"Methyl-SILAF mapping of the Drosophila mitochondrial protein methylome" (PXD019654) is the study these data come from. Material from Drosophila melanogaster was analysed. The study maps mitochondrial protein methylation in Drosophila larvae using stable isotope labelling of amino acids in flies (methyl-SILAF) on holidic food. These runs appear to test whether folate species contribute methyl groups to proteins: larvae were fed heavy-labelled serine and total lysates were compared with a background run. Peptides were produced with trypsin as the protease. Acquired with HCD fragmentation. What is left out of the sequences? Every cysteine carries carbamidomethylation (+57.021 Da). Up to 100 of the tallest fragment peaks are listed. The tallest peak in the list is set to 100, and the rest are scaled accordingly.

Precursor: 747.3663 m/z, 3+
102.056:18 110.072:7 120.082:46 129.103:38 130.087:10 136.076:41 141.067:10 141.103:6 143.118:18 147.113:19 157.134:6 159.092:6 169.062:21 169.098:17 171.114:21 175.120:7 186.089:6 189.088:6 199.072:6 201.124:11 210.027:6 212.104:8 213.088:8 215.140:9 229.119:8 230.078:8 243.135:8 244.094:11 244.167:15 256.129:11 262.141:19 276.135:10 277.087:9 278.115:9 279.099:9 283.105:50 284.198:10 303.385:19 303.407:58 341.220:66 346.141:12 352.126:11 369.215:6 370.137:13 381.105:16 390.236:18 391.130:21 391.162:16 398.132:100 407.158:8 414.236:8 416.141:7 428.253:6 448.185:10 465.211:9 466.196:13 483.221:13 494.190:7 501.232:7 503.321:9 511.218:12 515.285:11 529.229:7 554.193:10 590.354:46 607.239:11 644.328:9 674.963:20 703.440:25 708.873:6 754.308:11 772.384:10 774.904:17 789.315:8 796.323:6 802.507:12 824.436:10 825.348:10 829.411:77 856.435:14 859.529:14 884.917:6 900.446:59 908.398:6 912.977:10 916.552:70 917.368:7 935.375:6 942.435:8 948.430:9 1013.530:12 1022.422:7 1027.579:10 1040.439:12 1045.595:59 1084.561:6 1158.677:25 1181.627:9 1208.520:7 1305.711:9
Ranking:
1) EGNDLYNEM(ox)IEGGVISLKDK (confidence 0.99)
Modified residues: oxidation on M9
Formula: C95H154N24O36S
Monoisotopic mass: 2239.0678 Da
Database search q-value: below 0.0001
Measured neutral mass: 2239.077 Da
Order not shown by the fragments: E1-D4, N7-E8
Ions assigned:
m/z 147.113: y1
m/z 262.141: y2
m/z 390.236: y3
m/z 503.321: y4
m/z 590.354: y5
m/z 703.440: y6
m/z 802.507: y7
m/z 859.529: y8
m/z 916.552: y9
m/z 1045.595: y10
m/z 1158.677: y11
m/z 1305.711: y12
m/z 774.904: y14++
m/z 856.435: y15++
m/z 912.977: y16++
m/z 416.141: b4
m/z 529.229: b5
m/z 935.375: b8
m/z 129.103: y1-H2O
m/z 130.087: y1-NH3
m/z 1027.579: y10-H2O
m/z 708.873: y13-H2O++
m/z 824.436: y15-CH4SO++
m/z 169.062: b2-H2O
m/z 283.105: b3-H2O
m/z 398.132: b4-H2O
m/z 511.218: b5-H2O
m/z 789.315: b7-NH3
m/z 917.368: b8-H2O
m/z 102.056: a1
m/z 501.232: a5
m/z 201.124: IS internal
m/z 215.140: IE-CO internal
m/z 229.119: DL internal
m/z 230.078: ND internal
m/z 243.135: IE internal
m/z 244.094: NE internal
m/z 277.087: EM(ox) internal
m/z 278.115: YN internal
m/z 391.130: NEM(ox) internal
m/z 407.158: YNE internal
m/z 554.193: YNEM(ox) internal
m/z 136.076: imm. Y